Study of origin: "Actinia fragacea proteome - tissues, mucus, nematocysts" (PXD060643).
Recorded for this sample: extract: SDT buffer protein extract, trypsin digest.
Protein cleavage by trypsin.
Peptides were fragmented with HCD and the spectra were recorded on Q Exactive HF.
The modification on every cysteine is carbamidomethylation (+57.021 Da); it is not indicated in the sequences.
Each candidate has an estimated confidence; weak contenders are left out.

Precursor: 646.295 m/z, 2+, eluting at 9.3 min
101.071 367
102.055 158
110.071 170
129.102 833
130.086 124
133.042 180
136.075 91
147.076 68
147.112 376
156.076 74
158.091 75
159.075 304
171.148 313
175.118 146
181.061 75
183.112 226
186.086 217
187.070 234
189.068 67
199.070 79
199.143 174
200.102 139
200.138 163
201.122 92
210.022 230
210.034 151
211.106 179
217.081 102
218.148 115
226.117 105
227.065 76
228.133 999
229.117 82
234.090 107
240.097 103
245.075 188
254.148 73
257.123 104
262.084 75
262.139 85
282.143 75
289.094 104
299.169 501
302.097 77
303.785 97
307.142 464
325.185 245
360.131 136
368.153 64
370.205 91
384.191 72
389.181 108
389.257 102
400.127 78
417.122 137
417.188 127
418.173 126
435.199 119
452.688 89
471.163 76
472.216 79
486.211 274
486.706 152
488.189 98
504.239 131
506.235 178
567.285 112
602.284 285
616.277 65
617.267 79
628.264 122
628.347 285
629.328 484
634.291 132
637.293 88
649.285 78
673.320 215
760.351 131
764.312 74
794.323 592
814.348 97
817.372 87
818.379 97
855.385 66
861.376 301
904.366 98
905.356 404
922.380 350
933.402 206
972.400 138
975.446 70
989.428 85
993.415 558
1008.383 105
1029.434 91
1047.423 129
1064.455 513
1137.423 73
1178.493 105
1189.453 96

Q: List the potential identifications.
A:
- LNAAQCQAQCK 0.99

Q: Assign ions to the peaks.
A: 147.112 = y(1) | 307.142 = y(2) | 435.199 = y(3) | 506.235 = y(4) | 634.291 = y(5) | 794.323 = y(6) | 922.380 = y(7) | 993.415 = y(8) | 1064.455 = y(9) | 1178.493 = y(10) | 228.133 = b(2) | 299.169 = b(3) | 370.205 = b(4) | 129.102 = y(1)-H2O | 130.086 = y(1)-NH3 | 417.188 = y(3)-H2O | 418.173 = y(3)-NH3 | 617.267 = y(5)-NH3 | 905.356 = y(7)-NH3 | 1047.423 = y(9)-NH3 | 211.106 = b(2)-NH3 | 282.143 = b(3)-NH3 | 200.138 = a(2) | 637.293 = precursor-H2O++ | 257.123 = int. NAA | 360.131 = int. AQC | 488.189 = int. AQCQ | 101.071 = imm(Q) | 133.042 = imm(C(cam))

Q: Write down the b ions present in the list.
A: b2, b3 and b4.